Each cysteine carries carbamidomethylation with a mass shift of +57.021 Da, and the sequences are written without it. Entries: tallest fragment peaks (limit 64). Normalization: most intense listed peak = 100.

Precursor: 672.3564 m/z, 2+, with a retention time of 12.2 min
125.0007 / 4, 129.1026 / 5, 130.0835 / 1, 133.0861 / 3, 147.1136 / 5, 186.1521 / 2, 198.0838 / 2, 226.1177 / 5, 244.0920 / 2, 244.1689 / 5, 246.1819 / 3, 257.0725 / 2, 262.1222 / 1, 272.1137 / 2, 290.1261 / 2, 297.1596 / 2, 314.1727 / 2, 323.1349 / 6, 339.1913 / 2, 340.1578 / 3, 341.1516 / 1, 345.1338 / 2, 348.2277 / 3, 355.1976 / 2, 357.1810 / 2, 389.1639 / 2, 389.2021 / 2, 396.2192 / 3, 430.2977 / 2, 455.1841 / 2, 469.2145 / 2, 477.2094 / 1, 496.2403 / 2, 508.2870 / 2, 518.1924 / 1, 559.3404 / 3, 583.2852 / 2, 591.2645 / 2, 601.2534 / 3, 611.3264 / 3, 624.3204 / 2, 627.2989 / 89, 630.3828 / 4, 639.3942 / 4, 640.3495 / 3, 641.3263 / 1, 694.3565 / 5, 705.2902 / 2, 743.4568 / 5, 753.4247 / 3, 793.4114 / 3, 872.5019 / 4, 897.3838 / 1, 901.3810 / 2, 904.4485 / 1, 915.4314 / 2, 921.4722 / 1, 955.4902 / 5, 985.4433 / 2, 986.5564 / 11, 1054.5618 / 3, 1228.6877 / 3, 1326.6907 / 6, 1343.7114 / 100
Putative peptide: DNKNEIAEALVK (confidence 90%)
Calculated mass: 1342.7092 Da
Share of listed intensity explained: 44%
Bond coverage: 10 of 11
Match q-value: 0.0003
Order not fixed by the main ion series: N2-K3
Ion assignments:
y1	147.1136
y2	246.1819
y4	430.2977
y5	559.3404
y6	630.3828
y7	743.4568
y8	872.5019
y9	986.5564
y11	1228.6877
b5	601.2534
b9	985.4433
y1-H2O	129.1026
y1-NH3	130.0835
b3-H2O	340.1578
b3-NH3	341.1516
b4-NH3	455.1841
b8-NH3	897.3838
precursor	1343.7114

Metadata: The sample: organism: Physcomitrella patens. Proteolysis was carried out with trypsin. Analysis was carried out on TripleTOF 5600.